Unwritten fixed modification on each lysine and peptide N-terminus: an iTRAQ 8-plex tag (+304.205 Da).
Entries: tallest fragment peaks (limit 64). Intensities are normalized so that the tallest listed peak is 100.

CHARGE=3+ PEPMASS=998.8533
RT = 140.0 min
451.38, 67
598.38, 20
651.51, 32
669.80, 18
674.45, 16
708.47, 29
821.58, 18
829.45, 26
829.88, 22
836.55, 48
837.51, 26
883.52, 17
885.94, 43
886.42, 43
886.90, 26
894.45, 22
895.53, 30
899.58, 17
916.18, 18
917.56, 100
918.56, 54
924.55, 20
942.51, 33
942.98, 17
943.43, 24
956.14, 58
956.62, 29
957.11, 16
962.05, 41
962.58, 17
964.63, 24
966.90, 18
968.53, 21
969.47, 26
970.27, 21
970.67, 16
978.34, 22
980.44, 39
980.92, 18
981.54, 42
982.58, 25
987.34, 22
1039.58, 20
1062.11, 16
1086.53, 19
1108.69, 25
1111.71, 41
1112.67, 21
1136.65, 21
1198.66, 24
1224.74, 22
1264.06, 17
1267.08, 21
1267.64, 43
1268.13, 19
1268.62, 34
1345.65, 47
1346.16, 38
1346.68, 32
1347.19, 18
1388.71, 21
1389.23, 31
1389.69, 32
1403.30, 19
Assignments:
| m/z | ion |
|---|---|
| 451.38 | y1 |
| 651.51 | y3 |
| 836.55 | y5 |
| 964.63 | y6 |
| 1111.71 | y7 |
| 1224.74 | y8 |
| 1136.65 | b8 |
| 1267.64 | b9 |
| 885.94 | b14 2+ |
| 942.51 | b15 2+ |
| 1108.69 | b18 2+ |
| 829.45 | b13 2+ or y12 2+ |
| 837.51 | y5 isotope |
| 1112.67 | y7 isotope |
Likeliest peptide: SVDETTQAMAFDGIIFQGQSLK (90%)
Elemental formula: C118[13C]14H212N32[15N]2O42S; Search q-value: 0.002; Source protein: Splicing factor U2AF subunit (U2af2, F2Z3T9); Organism: Rattus norvegicus; Stretches of unproven order: S1-A8, A10-I14, S20-L21

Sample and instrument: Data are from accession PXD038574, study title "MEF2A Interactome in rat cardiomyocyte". The origin of the sample is Rattus norvegicus. Cleaved with trypsin. Acquired on Orbitrap Fusion with CID. Fragment masses are of low resolution, good to about 0.5 m/z.